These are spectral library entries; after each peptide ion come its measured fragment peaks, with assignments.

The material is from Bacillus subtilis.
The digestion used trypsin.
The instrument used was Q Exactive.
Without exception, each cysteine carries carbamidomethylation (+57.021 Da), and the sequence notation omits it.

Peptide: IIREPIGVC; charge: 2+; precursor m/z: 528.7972
	101.070	4
	102.055	3 [Imm-E]
	120.081	11
	129.102	40
	130.086	5
	133.043	15 [Imm-C(cam)]
	136.075	19
	143.117	13
	147.111	11
	162.020	17
	171.112	12
	171.149	26
	175.118	8
	178.051	3
	179.047	100 [y1]
	189.086	4
	197.128	5
	199.144	8
	199.179	15 [a2]
	203.102	53
	204.133	9
	207.111	3
	213.158	3
	215.138	3
	217.079	4
	227.175	25 [b2]
	271.175	3
	278.117	4 [y2]
	283.142	7
	283.174	7
	300.151	3
	302.168	9
	311.137	3
	314.168	4
	317.217	4
	374.209	3
	383.270	3 [b3]
	385.206	3
	445.243	11
	485.761	3
	486.259	4
	512.312	4 [b4]
	558.335	18
	671.413	7
	673.381	3
	694.466	8
	713.457	3
	722.455	13 [b6]
	742.457	3
	744.418	4
	747.394	3
	765.449	3
	779.483	32 [b7]
	780.472	7
	816.436	3
	830.421	12 [y7]
	850.556	26
	851.540	12
	857.467	27
	858.489	10
	878.548	33 [b8]
	879.530	13
	912.469	4
	943.488	3 [y8]
Chance of being right: 0.99